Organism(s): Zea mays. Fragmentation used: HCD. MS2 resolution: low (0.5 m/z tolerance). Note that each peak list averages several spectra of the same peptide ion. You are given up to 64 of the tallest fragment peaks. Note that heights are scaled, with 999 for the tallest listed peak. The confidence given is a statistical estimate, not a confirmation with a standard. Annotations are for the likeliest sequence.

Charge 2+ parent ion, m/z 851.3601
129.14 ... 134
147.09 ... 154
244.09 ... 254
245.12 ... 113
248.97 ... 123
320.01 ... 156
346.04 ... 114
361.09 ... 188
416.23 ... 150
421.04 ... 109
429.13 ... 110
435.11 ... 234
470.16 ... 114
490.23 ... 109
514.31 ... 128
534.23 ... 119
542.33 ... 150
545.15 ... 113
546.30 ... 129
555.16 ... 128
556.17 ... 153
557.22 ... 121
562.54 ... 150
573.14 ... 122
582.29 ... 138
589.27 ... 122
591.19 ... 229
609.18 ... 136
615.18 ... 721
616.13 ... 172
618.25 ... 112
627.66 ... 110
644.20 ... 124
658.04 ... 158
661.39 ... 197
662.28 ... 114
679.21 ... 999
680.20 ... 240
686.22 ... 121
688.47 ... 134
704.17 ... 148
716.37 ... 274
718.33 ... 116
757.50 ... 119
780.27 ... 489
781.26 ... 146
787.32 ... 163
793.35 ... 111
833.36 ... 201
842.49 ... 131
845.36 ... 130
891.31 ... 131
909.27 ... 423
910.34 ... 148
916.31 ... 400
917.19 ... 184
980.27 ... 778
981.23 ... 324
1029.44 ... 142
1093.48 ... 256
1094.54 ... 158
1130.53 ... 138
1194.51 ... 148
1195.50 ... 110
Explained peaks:
ion	m/z
y5	679.21
y8	980.27
y6	780.27
y7	909.27
y8 13C	981.23
y9	1093.48
y5 13C	680.20
y3	435.11
b6-H2O	591.19
b4	361.09
y9 13C	1094.54
y1	147.09
b7-H2O	704.17
y10	1194.51
y7 13C	910.34
y6 13C	781.26
y4	582.29
b6	609.18
p-H2O++	842.49
y7-H2O	891.31
y13++	757.50
b8	793.35
y10 13C	1195.50
Interpretation: STGDM(+15.99)TLAETPM(+15.99)C(+57.02)QK 0.99
Mods: oxidation on M5, oxidation on M12 and carbamidomethylation on C13
Intensity explained: 47%
Residues the ladder does not order: S1-T2, G3-D4, C13-Q14